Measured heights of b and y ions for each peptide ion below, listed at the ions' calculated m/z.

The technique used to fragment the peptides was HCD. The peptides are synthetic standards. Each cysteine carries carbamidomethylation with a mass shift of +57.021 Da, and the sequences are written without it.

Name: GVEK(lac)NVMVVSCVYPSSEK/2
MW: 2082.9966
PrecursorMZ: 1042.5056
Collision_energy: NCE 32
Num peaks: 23
147.113 161 y1
157.097 117 b2
276.155 41 y2
286.140 39 b3
363.187 38 y3
450.219 67 y4
486.256 138 b4
547.272 999 y5
600.299 134 b5
699.367 234 b6
710.336 332 y6
799.881 28 y14++
809.404 25 y7
817.899 13 b14++
830.408 112 b7
904.932 1 b16++
929.476 76 b8
1028.544 73 b9
1056.467 2 y9
1115.577 25 b10
1275.607 2 b11
1484.712 19 y13
1598.755 31 y14

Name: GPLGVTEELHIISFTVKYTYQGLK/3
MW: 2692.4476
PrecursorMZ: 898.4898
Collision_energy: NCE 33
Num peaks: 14
147.113 999 y1
155.081 932 b2
260.197 301 y2
268.166 331 b3
317.218 978 y3
325.187 503 b4
355.198 131 y6++
525.303 773 b6
608.340 345 y5
717.885 489 y12++
899.499 844 y15++
1217.636 160 b22++
1318.720 413 y23++
1434.763 710 y12

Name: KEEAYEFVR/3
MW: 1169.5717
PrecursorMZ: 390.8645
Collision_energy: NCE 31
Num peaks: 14
175.119 763 y1
211.132 150 y3++
258.145 219 b2
274.187 330 y2
311.148 43 b5++
357.184 2 y5++
387.187 75 b3
392.703 23 y6++
421.256 999 y3
458.225 433 b4
550.298 356 y4
621.288 281 b5
713.362 30 y5
750.330 67 b6

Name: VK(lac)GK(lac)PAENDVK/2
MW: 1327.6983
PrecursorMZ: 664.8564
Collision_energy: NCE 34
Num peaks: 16
147.113 106 y1
246.181 106 y2
300.192 332 b2
357.213 156 b3
361.208 27 y3
363.213 11 b6++
386.695 9 y7++
475.251 95 y4
557.329 54 b4
604.294 64 y5
615.322 52 y10++
675.331 42 y6
772.384 999 y7
972.500 67 y8
1029.521 502 y9
1229.637 11 y10

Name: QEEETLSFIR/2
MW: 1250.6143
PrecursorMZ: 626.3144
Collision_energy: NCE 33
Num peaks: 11
175.119 739 y1
258.108 160 b2
288.203 195 y2
387.151 26 b3
435.271 295 y3
522.303 911 y4
635.388 664 y5
736.435 999 y6
865.478 602 y7
994.520 972 y8
1123.563 203 y9

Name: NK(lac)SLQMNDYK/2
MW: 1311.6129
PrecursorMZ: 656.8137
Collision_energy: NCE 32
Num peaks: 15
147.113 238 y1
310.176 336 y2
315.166 999 b2
322.174 8 b5++
402.198 100 b3
425.203 141 y3
502.229 16 b8++
539.246 164 y4
583.761 17 b9++
599.792 57 y9++
643.341 26 b5
670.286 217 y5
798.345 186 y6
911.429 294 y7
998.461 573 y8

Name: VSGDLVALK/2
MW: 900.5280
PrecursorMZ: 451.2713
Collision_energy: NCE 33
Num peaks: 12
147.113 326 y1
187.108 268 b2
244.129 41 b3
260.197 274 y2
331.234 508 y3
359.156 36 b4
430.302 238 y4
472.240 143 b5
543.386 223 y5
658.413 68 y6
715.435 518 y7
802.467 999 y8

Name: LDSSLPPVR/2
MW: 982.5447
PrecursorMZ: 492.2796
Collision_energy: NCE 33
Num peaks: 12
175.119 461 y1
229.118 268 b2
234.650 52 y4++
274.187 17 y2
316.150 41 b3
371.240 69 y3
403.182 36 b4
468.293 999 y4
581.377 115 y5
668.409 146 y6
755.441 404 y7
870.468 221 y8

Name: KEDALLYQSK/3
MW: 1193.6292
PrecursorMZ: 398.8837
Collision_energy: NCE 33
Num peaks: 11
147.113 394 y1
181.605 127 y3++
234.145 835 y2
258.145 413 b2
362.203 315 y3
373.172 277 b3
444.209 601 b4
525.267 999 y4
557.293 678 b5
638.351 437 y5
670.377 43 b6

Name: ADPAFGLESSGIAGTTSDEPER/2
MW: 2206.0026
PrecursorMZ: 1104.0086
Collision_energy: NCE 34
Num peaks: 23
175.119 719 y1
187.071 89 b2
284.124 328 b3
355.161 311 b4
401.214 983 y3
502.230 222 b5
530.257 999 y4
559.251 229 b6
645.284 112 y5
672.335 266 b7
732.316 168 y6
801.378 112 b8
833.364 106 y7
934.411 113 y8
991.433 581 y9
1062.470 825 y10
1175.554 248 y11
1232.575 599 y12
1319.607 574 y13
1406.639 644 y14
1535.682 570 y15
1648.766 164 y16
1705.787 554 y17

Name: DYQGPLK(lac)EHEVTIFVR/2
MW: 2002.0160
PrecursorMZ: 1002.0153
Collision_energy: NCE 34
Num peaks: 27
175.119 387 y1
274.187 76 y2
279.098 178 b2
407.156 121 b3
421.256 327 y3
464.178 123 b4
500.782 48 y8++
534.340 135 y4
635.388 321 y5
665.362 167 y10++
674.314 47 b6
734.456 356 y6
770.430 548 y12++
798.941 677 y13++
863.499 396 y7
874.430 60 b7
944.502 116 y15++
1000.557 891 y8
1003.473 54 b8
1129.600 999 y9
1140.532 96 b9
1269.575 85 b10
1329.716 510 y10
1368.643 73 b11
1442.800 137 y11
1539.853 323 y12
1596.874 489 y13

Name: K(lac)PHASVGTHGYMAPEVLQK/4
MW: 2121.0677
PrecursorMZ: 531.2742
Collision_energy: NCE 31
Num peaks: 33
147.113 140 y1
244.166 7 y4++
253.640 1 b4++
275.171 20 y2
297.156 3 b5++
298.176 26 b2
348.846 22 b10+++
357.213 101 y6++
375.201 10 b7++
388.255 37 y3
403.200 21 b11+++
435.235 7 b3
470.559 6 b13+++
487.324 22 y4
494.254 23 b9++
522.765 109 b10++
568.294 1 y10++
593.304 4 b5
604.296 76 b11++
616.366 32 y5
641.324 1 y18+++
669.817 60 b12++
705.335 74 b13++
713.419 60 y6
749.394 999 b7
765.393 1 y14++
784.456 3 y7
818.383 3 b15++
850.442 11 b8
915.497 1 y8
924.459 2 b17++
987.501 3 b9
1207.585 1 b11

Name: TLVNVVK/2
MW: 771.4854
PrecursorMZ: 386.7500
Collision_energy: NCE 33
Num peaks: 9
147.113 524 y1
215.139 437 b2
246.181 698 y2
314.207 44 b3
345.250 259 y3
428.250 48 b4
459.293 409 y4
558.361 999 y5
671.445 141 y6